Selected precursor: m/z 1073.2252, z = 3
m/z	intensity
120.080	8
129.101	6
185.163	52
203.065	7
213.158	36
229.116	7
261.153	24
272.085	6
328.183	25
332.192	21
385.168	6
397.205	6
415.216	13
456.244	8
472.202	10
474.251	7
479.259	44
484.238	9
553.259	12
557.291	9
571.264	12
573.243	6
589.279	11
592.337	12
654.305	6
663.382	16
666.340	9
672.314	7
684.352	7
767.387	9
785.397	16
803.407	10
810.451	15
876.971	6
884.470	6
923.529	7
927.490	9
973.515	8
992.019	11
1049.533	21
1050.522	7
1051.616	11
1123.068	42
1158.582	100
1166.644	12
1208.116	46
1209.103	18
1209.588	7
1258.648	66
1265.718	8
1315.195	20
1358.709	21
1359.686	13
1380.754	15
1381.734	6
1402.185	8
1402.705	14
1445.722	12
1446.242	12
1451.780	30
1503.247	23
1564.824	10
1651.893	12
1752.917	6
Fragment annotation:
1158.582: y22^2+
1258.648: y24^2+
185.163: a2
1208.116: y23^2+
479.259: y5
1123.068: y21^2+
213.158: b2
1451.780: y14
328.183: b3
261.153: y3
1503.247: y29^2+
1358.709: y26^2+
1049.533: y20^2+
332.192: y4
1315.195: y25^2+
663.382: y7
785.397: b8-H2O
1380.754: y13
810.451: y8
415.216: b4
1166.644: y11
592.337: y6
571.264: b6-H2O
1651.893: y16
1445.722: y28^2+
992.019: y19^2+
1051.616: y10
589.279: b6
803.407: b8
484.238: b5-H2O
927.490: y18^2+
1265.718: y12
120.080: imm(F)
973.515: b10
684.352: b7-H2O
203.065: int. DS
229.116: int. LD
923.529: y9
876.971: y17^2+
129.101: y1-H2O
1752.917: y17
884.470: b9-H2O
397.205: b4-H2O
Best candidate: VLDSSSLTVAFDETTSIADVDKLFAIFAGGK [0.99]
Modified residues: none | Formula: C145H229N33O49 | Precursor mass error: +3.0 ppm | Share of listed intensity explained: 82% | Backbone bonds with an ion: 26 of 30 | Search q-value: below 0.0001 | Source protein: Glycine cleavage system P protein (AXG93_1062s1130, A0A176W5Y8) | Location: 488-518 | Precursor neutral mass: 3216.654 Da | Residues whose order the peaks leave open: V1-L2, S16-I17, G29-K31

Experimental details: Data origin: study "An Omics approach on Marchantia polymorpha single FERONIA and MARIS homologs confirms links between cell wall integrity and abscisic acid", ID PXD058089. The sample derives from Marchantia polymorpha. Sample details: run type: fraction series; material: thallus with rhizoids; pooled conditions: Tak-1, Tak-2, Mpfer-1, Mpmri-1; extract: strong cation exchange fractionation; fraction: SCX fraction 8. Digested with trypsin. Acquisition: HCD on Q Exactive Plus.